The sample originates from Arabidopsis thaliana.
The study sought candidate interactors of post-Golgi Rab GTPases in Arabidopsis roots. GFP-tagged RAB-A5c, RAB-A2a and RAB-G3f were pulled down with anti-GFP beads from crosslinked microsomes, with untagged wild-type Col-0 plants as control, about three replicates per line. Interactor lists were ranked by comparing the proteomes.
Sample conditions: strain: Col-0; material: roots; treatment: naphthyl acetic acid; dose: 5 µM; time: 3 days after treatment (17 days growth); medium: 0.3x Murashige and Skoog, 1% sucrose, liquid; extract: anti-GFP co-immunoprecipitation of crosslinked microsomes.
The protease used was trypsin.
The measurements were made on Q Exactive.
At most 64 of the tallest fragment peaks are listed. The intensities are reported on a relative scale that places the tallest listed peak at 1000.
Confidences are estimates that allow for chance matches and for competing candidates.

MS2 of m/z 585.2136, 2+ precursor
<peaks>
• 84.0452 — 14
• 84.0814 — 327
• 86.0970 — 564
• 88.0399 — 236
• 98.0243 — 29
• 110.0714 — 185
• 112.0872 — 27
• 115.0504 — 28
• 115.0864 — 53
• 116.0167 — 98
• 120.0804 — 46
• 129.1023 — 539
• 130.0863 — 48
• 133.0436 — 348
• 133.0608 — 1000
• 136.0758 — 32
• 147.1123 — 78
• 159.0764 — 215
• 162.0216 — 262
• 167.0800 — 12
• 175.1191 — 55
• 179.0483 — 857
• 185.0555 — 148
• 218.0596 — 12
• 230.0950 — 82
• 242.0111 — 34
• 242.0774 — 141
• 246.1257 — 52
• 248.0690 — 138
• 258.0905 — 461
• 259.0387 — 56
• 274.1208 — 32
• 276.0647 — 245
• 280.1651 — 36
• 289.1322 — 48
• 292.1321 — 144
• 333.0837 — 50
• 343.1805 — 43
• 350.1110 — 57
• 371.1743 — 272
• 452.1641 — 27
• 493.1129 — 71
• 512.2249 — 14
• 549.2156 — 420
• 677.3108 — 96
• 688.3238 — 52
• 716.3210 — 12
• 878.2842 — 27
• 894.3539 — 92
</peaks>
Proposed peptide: C[Carbamidomethyl]DEGAAEDM[Oxidation]R, 0.60; or other, 0.40
Peak annotations: {"84.0452": "E-H2O immonium", "88.0399": "D immonium", "112.0872": "R-NH3 immonium", "133.0436": "a1+", "175.1191": "y1+", "248.0690": "a2+", "276.0647": "b2+", "894.3539": "y8+"}